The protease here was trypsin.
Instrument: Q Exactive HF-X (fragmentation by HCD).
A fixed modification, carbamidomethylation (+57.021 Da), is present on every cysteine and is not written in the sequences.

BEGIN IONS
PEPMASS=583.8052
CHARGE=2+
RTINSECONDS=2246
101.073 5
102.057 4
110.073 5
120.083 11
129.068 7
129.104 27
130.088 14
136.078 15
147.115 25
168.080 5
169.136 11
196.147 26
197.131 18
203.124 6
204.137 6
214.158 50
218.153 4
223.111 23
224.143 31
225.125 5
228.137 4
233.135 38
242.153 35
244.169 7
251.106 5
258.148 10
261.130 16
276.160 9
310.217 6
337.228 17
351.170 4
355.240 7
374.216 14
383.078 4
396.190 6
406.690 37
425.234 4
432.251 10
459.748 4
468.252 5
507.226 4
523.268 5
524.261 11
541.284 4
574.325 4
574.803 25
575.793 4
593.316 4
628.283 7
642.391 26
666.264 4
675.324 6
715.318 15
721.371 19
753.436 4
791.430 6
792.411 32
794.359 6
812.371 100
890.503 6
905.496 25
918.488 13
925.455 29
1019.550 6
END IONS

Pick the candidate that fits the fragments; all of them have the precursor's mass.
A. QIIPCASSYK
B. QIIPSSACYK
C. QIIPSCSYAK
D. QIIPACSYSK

C.

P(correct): 99%
Annotation: 812.371 [y7]; 214.158 [a2]; 406.690 [y7(2+)]; 242.153 [b2]; 224.143 [b2-18]; 925.455 [y8]; 129.104 [y1-18]; 147.115 [y1]; 574.803 [prec-18(2+)]; 223.111 [SY-28 internal]; 337.228 [b3-18]; 715.318 [y6]; 136.078 [immonium Y]; 130.088 [y1-17]; 355.240 [b3]; 628.283 [y5]; 794.359 [y7-18]; 225.125 [b2-17]; 101.073 [a1]; 468.252 [y4]; 251.106 [SY internal]; 666.264 [PSCSYA internal]; 218.153 [y2]
Probably co-isolated: M[+15.9949]IIAGASAYPR, 2+, precursor 583.31. Ions: 261.130 [b2]; 374.216 [b3]; 593.316 [y5]; 721.371 [y7]; 792.411 [y8]; 905.496 [y9]